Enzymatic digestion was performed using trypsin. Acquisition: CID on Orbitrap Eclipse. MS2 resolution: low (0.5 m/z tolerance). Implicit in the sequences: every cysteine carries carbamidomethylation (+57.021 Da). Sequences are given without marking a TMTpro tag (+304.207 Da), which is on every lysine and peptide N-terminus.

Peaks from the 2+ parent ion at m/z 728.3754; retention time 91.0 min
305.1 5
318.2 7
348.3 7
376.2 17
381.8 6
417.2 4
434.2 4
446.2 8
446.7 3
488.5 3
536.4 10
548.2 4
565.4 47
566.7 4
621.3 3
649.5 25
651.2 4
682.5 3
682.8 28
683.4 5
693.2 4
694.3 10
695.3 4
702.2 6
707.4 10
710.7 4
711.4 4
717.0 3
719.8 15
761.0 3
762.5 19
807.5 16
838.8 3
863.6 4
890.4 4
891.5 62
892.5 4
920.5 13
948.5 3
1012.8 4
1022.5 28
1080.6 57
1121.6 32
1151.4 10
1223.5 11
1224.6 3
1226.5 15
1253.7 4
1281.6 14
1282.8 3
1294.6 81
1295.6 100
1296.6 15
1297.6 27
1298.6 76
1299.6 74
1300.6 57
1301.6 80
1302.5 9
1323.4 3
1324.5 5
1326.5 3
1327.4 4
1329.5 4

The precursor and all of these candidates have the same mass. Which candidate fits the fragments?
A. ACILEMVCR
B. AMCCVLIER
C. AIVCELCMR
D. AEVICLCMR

Option A, ACILEMVCR. b and y ions with a match: 14 for A, 4 for B, 4 for C and 4 for D.

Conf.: 0.99
Peak identities: 318.2 y2-NH3, 348.3 a1, 376.2 b1, 417.2 y3-NH3, 434.2 y3, 536.4 b2, 548.2 y4-NH3, 565.4 y4, 621.3 a3, 649.5 b3, 694.3 y5, 695.3 y5 M+1, 762.5 b4, 807.5 y6, 863.6 a5, 891.5 b5, 892.5 b5 M+1, 920.5 y7, 1022.5 b6, 1080.6 y8, 1121.6 b7, 1253.7 a8, 1281.6 b8, 1282.8 b8 M+1